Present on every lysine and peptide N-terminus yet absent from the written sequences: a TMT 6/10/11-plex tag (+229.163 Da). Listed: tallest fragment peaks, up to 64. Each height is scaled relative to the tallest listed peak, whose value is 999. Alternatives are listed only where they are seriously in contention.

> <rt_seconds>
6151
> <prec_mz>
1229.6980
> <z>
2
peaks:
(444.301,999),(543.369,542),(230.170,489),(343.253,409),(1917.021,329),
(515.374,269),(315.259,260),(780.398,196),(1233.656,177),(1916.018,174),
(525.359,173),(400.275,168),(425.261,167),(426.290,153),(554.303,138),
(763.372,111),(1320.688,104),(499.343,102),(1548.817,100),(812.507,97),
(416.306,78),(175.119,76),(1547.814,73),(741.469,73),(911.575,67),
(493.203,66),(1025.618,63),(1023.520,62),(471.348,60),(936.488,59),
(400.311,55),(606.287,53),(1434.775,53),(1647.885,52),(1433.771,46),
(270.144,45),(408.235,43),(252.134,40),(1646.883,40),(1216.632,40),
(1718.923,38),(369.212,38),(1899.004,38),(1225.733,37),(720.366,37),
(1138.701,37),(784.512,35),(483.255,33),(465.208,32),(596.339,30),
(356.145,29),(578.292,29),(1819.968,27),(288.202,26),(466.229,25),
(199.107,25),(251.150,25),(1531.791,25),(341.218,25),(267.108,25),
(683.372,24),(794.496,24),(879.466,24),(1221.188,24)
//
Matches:
1. ITVPTAVNLSPISGVPEEHIR	firm
Molecular formula: C107[13C]4H185N28[15N]O33 | Precursor mass error: +0.8 ppm | Bonds covered: 17 of 20 | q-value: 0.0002 | From protein: NADH dehydrogenase [ubiquinone] iron-sulfur protein 4, mitochondrial (ND-18, Q9VWI0) | Position in protein: 60-80 | Observed mass: 2457.381 Da | Residues whose order the peaks leave open: P4-T5, P11-I12, P16-E17
Annotated peaks:
ion	m/z
y1	175.12
int PT	199.11
tag ion	230.17
int HI	251.15
int PTA-18	252.13
int EH	267.11
int PTA	270.14
y2	288.20
a1	315.26
b1	343.25
int PEE	356.15
int VPTA	369.21
y3-17	408.24
a2	416.31
y3	425.26
b2-18	426.29
b2	444.30
int PTAVN	483.26
int PEEH	493.20
a3	515.37
b3-18	525.36
b3	543.37
y4	554.30
int PTAVNL	596.34
int PEEHI	606.29
b5	741.47
y6-17	763.37
y6	780.40
a6	784.51
b6-18	794.50
b6	812.51
y7	879.47
b7	911.58
y8	936.49
y9	1023.52
b8	1025.62
b9	1138.70
y11-17	1216.63
parent-17^2	1221.19
b10	1225.73
y11	1233.66
y12	1320.69
y13	1433.77
y13 isotope	1434.78
y14	1547.81
y14 isotope	1548.82
y15	1646.88
y15 isotope	1647.89
y18-17	1899.00
y18	1916.02
y18 isotope	1917.02

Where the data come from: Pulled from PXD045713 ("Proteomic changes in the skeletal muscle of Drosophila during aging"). The sample analysed here came from Drosophila melanogaster. Sample conditions: run type: fraction series; strain: w1118; material: thorax (skeletal muscle), male; mixed conditions: age 1 week and 8 weeks; fraction: 1. Protease used: trypsin. Peptides were fragmented with HCD and the spectra were recorded on Orbitrap Fusion.